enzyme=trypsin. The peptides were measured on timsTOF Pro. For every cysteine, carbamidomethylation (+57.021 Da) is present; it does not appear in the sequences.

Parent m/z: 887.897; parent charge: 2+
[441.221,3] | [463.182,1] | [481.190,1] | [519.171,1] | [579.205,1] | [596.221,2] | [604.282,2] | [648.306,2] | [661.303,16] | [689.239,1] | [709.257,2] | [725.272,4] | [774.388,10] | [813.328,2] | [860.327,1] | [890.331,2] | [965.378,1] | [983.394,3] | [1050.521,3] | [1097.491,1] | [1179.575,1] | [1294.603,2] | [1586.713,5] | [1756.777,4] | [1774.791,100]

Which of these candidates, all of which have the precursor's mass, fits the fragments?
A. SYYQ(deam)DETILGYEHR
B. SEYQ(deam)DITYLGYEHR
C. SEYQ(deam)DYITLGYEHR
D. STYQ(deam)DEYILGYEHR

Final answer: D, STYQ(deam)DEYILGYEHR.

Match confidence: high, 95%
Fragment annotation: {"441.221": "y3", "463.182": "b4-H2O", "481.190": "b4", "596.221": "b5", "604.282": "y4", "661.303": "y5", "725.272": "b6", "774.388": "y6", "983.394": "b8-H2O", "1050.521": "y8", "1179.575": "y9", "1294.603": "y10", "1586.713": "y12", "1774.791": "precursor"}